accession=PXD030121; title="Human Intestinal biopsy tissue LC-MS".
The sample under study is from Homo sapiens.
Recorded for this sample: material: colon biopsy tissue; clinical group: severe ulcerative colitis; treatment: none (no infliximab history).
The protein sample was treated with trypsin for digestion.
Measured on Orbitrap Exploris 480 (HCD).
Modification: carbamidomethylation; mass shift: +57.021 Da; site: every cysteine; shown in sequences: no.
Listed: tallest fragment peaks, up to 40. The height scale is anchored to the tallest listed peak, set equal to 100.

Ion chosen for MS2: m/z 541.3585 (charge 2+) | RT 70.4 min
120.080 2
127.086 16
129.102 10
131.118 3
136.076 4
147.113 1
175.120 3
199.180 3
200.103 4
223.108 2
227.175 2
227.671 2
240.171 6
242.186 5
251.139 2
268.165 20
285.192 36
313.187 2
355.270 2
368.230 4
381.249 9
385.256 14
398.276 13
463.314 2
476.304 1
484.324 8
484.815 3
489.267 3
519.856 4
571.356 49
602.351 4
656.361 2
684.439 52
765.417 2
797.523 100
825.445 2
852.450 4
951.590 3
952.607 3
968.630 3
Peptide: LK[Carbamyl]LLSVPLR
Posterior probability: 0.90
Other possibilities: -
Elemental formula: C50H92N14O12
Theoretical neutral mass: 1080.7019 Da
Error: +0.5 ppm
Cleavages seen: 7 of 8
Organism: Homo sapiens
Interpreted peaks: {"y1": 175.120, "y3": 385.256, "y4": 484.324, "y5": 571.356, "y6": 684.439, "y7": 797.523, "y8": 968.630, "y8^2": 484.815, "b2": 285.192, "b3": 398.276, "y3-NH3": 368.230, "y8-NH3": 951.590, "y8-NH3^2": 476.304, "b2-NH3": 268.165, "b3-NH3": 381.249, "int. LL-CO": 199.180, "int. LL": 227.175}